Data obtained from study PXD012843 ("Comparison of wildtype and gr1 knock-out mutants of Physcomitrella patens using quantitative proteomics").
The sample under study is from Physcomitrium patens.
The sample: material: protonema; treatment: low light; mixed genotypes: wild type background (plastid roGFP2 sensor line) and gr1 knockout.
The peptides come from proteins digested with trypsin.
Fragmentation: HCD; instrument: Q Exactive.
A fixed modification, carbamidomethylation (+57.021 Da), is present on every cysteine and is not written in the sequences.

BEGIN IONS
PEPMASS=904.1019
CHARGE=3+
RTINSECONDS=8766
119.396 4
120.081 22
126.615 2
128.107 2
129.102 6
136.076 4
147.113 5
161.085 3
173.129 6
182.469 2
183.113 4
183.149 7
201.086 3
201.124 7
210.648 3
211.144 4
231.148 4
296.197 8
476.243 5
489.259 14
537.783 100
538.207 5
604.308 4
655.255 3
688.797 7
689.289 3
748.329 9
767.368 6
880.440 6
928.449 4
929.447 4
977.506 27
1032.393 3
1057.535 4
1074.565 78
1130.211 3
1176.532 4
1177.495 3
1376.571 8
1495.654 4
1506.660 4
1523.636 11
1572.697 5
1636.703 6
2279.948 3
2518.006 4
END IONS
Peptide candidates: {"VTLYQDAHM(+15.99)EDGFLPPIYQSGGQK": "90%"}
Modified residues: oxidation on M9
Theoretical neutral mass: 2709.2745 Da
Mass error: +3.5 ppm
Observed mass: 2709.284 Da
Labelled peaks: imm. F (120.081), y1-H2O (129.102), imm. Y (136.076), y1 (147.113), a2 (173.129), b2-H2O (183.113), internal LP-CO (183.149), b2 (201.124), internal LP (211.144), b3-H2O (296.197), y5 (476.243), y9^2 (489.259), y10^2 (537.783), y6 (604.308), b12^2 (688.797), y7 (767.368), y8 (880.440), b8 (928.449), b8 iso1 (929.447), y9 (977.506), y10-NH3 (1057.535), y10 (1074.565), b12 (1376.571), a13 (1495.654), b13 (1523.636), b14 (1636.703)